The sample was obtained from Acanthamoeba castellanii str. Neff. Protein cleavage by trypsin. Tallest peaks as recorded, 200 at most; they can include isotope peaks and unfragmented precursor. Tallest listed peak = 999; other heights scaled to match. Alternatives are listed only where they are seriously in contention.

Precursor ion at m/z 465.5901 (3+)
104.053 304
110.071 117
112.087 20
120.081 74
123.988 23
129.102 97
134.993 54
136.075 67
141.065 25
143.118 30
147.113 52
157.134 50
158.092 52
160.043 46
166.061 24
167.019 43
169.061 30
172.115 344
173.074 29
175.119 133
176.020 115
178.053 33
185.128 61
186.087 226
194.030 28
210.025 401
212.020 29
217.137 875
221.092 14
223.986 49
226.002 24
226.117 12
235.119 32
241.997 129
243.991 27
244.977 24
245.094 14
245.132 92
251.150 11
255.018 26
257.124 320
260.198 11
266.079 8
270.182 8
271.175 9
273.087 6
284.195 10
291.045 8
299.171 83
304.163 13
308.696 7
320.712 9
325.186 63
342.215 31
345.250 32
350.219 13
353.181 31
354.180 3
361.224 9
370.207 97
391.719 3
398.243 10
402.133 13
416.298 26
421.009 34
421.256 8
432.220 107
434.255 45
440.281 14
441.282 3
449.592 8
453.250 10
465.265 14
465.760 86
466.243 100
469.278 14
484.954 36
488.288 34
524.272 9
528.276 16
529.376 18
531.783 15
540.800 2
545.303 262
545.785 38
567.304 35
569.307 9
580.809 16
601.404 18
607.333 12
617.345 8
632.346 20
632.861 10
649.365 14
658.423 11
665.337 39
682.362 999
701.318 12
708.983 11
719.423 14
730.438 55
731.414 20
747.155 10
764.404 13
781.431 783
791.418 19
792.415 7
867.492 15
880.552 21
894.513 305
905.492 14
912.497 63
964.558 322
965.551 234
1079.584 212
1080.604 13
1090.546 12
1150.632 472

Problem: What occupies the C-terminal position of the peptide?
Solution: R, arginine.

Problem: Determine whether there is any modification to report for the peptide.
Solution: No, nothing to report.

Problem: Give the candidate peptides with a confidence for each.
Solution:
#1 MIANALVHLQER 0.99

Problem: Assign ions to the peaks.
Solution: y1 at 175.119, y2 at 304.163, y3 at 432.220, y4 at 545.303, y5 at 682.362, y6 at 781.431, y7 at 894.513, y10 at 1150.632, b2 at 245.132, y1-NH3 at 158.092, y4-NH3 at 528.276, y5-NH3 at 665.337, y6-NH3 at 764.404, y9-NH3++ at 531.783, y10-NH3++ at 567.304, a2 at 217.137, int IA-CO at 157.134, int IA at 185.128, int AN at 186.087, int HL at 251.150, int ANA at 257.124, int ALV at 284.195, int IAN at 299.171, int LVH at 350.219, int IANA at 370.207, int ALVH at 421.256, immonium M at 104.053, immonium H at 110.071, immonium R-NH3 at 112.087

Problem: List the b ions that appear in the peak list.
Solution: b2.

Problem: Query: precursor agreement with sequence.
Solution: The deviation from the calculated m/z of 465.5906 is -1.1 ppm.

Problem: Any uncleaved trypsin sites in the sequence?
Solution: Zero.

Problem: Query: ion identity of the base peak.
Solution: The ion y5 gives the peak at m/z 682.362; it corresponds to the last 5 residues (HLQER), charge 1+.